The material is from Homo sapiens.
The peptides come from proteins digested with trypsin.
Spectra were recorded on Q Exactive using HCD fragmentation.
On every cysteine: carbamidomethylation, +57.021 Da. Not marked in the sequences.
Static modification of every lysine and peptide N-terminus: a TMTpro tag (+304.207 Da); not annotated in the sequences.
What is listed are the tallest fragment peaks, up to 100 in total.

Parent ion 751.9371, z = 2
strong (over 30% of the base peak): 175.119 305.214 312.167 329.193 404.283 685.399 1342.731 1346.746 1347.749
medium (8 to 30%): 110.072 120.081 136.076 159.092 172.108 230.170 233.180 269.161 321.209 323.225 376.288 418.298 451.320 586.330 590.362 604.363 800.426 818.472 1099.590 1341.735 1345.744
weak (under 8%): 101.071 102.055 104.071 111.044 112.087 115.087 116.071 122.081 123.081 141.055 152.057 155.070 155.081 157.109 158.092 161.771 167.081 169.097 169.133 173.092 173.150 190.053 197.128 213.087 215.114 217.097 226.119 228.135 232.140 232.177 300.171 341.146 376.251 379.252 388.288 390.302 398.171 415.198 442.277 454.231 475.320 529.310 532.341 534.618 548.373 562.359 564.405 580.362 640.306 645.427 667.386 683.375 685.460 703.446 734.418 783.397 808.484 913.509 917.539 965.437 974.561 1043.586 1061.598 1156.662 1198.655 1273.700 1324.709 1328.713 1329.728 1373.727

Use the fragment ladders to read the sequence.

With m/z 751.9371 and charge 2+, the precursor has a neutral mass of 1501.860 Da.

y series, read from the C-terminus, beginning at water plus a proton (19.018):
y1 175.119: +156.101 = R
y2 232.140: +57.021 = G
y3 329.193: +97.053 = P
y4 442.277: +113.084 = L/I
y5 529.310: +87.033 = S
y6 586.330: +57.020 = G
y7 685.399: +99.069 = V
y8 800.426: +115.027 = D
y9 913.509: +113.083 = L/I
y10 1099.590: +186.081 = W
Whole peptide (MH+) minus the last y ion: 403.28 = V with the terminal +304.21

b ladder, starting at 1.007 for a proton, read from the N-terminus:
b1 404.283: +403.276 = V with the terminal +304.21
b2 590.362: +186.079 = W
b3 703.446: +113.084 = L/I
b4 818.472: +115.026 = D
b5 917.539: +99.067 = V
b6 974.561: +57.022 = G
b7 1061.598: +87.037 = S

Spectrum assigned to VWLDVGSIPGR (calc. 1501.858 Da). The mass differences alone cannot distinguish L from I.

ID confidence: high, 99%
Peak assignments: 112.087 = imm. R-NH3, 155.081 = PG internal, 157.109 = y1-H2O, 158.092 = y1-NH3, 159.092 = imm. W, 175.119 = y1, 215.114 = y2-NH3, 232.140 = y2, 300.171 = WL internal, 305.214 = cleaved tag, 312.167 = y3-NH3, 329.193 = y3, 376.288 = a1, 404.283 = b1, 415.198 = WLD internal, 442.277 = y4, 529.310 = y5, 586.330 = y6, 590.362 = b2, 667.386 = y7-H2O, 685.399 = y7, 703.446 = b3, 783.397 = y8-NH3, 800.426 = y8, 818.472 = b4, 913.509 = y9, 917.539 = b5, 974.561 = b6, 1043.586 = b7-H2O, 1061.598 = b7, 1099.590 = y10, 1156.662 = b8-H2O